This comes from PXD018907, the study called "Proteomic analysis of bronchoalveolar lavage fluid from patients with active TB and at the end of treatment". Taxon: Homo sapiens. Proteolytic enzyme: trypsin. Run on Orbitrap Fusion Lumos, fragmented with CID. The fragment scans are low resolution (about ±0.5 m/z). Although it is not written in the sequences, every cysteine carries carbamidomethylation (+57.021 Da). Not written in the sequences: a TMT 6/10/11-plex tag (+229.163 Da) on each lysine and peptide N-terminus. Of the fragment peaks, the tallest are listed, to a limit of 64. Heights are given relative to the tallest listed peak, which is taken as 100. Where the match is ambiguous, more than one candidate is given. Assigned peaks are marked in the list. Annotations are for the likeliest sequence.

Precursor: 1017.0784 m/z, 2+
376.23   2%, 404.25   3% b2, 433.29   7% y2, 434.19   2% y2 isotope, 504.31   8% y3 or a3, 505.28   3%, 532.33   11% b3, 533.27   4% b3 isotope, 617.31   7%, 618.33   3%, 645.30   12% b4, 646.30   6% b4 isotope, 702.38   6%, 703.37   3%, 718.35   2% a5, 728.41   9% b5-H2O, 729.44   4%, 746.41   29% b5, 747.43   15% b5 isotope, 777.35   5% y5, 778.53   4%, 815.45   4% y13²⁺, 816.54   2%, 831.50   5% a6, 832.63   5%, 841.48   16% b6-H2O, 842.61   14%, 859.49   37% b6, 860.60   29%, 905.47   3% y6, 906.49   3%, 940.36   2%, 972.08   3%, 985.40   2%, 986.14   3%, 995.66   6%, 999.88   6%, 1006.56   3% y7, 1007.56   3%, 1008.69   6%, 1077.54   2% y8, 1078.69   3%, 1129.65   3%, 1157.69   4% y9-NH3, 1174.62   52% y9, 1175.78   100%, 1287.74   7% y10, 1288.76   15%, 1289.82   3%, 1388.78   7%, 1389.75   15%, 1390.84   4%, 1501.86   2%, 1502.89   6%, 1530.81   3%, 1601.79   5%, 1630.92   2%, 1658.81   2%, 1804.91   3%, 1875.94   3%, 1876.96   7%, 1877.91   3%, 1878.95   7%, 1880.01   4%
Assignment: SSQLTLPATQCLAGK
Estimated confidence: 0.99
PTMs: only the fixed ones
Chemical formula: C82[13C]8H155N21[15N]2O27S
Error: +1.5 ppm
Backbone bonds with an ion: 10 of 14
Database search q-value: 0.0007
Protein: Immunoglobulin heavy constant alpha 1 (IGHA1, P01876)
Measured neutral mass: 2032.142 Da
Residues the ladder does not order: S1-S2, C11-A13, G14-K15